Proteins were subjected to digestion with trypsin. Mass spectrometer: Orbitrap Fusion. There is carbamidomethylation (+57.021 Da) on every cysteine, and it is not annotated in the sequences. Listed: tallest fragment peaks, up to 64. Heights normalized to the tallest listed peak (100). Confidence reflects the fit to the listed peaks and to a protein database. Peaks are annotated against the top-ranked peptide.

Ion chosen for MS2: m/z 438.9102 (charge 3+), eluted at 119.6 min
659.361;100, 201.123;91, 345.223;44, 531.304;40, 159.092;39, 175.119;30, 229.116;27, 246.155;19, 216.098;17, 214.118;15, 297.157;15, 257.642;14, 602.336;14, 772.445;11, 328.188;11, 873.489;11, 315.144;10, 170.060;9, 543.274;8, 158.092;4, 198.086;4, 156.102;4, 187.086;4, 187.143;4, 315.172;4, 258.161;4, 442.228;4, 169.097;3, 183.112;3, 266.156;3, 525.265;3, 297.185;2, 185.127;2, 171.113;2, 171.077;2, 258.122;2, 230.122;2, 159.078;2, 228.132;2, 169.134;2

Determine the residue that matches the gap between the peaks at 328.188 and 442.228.
The distance between the peaks is 114.040, which fits the residue mass of asparagine (N), 114.043.

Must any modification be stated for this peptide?
No modification to report.

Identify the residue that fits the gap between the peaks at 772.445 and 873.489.
Subtraction gives 101.044, which matches the residue mass of threonine (T) (101.048).

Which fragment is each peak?
y1 +R = 175.119, y2 +A = 246.155, y3 +V = 345.223, y4 +W = 531.304, y4++ = 266.156, y5 +A = 602.336, y6 +G = 659.361, y7 +L = 772.445, y8 +T = 873.489, b2 +DI = 229.116, b3 +V = 328.188, b4 +N = 442.228, b5 +T = 543.274, y1-NH3 = 158.092, y4-NH3++ = 257.642, b5-H2O = 525.265, a2 = 201.123, internal LG = 171.113, internal NT-H2O = 198.086, internal VN = 214.118, internal NT = 216.098, internal AW = 258.122, internal GAW = 315.144, imm(W) = 159.092

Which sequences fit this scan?
DIVNTLGAWVAR [confident]

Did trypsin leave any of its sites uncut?
No missed cleavages.

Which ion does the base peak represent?
The peak at m/z 659.361 is assigned to y6, which represents the last 6 residues (GAWVAR), charge 1+.

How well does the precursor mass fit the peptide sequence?
That is an error of -0.3 ppm, since the calculated m/z is 438.9103.